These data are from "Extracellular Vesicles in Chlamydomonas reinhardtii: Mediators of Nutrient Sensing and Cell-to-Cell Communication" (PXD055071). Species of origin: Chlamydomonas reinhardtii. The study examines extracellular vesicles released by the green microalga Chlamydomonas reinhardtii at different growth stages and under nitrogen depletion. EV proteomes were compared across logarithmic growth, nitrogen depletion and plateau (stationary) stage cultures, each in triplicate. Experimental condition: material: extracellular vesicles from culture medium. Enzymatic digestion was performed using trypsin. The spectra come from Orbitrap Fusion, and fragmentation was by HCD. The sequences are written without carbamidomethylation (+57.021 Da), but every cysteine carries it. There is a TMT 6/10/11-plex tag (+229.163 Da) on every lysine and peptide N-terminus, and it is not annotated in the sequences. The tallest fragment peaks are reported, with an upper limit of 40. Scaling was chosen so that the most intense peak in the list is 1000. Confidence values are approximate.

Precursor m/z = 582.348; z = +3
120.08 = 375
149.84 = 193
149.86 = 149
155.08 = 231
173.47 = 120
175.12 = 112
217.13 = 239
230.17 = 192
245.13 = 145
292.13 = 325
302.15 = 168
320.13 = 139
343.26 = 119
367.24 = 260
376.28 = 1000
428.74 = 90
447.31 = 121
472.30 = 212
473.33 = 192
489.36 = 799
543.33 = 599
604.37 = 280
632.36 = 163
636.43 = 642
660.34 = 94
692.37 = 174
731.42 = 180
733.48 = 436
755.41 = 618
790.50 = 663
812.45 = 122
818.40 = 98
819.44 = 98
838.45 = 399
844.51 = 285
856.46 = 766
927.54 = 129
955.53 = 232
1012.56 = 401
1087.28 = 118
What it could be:
1. LEAPDTVGPFLK 0.99
Mods: only the fixed ones
Molecular formula: C76[13C]8H135N15[15N]2O22
Calculated mass: 1744.0177 Da
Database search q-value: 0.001
Source protein: PhoD-like phosphatase domain-containing protein (CHLRE_02g074950v5, A0A2K3E031)
Residues: 61-72
Measured neutral mass: 1744.022 Da
Residues the ladder does not order: P4-D5
Assignments:
m/z 120.08: Imm-F
m/z 155.08: internal-GP
m/z 217.13: internal-PF-CO
m/z 230.17: whole tag
m/z 245.13: internal-PF
m/z 302.15: internal-GPF
m/z 343.26: b1
m/z 367.24: y4²⁺
m/z 376.28: y1
m/z 472.30: b2
m/z 489.36: y2
m/z 543.33: b3
m/z 636.43: y3
m/z 733.48: y4
m/z 755.41: b5
m/z 790.50: y5
m/z 838.45: b6-H2O
m/z 856.46: b6
m/z 927.54: a7
m/z 955.53: b7
m/z 1012.56: b8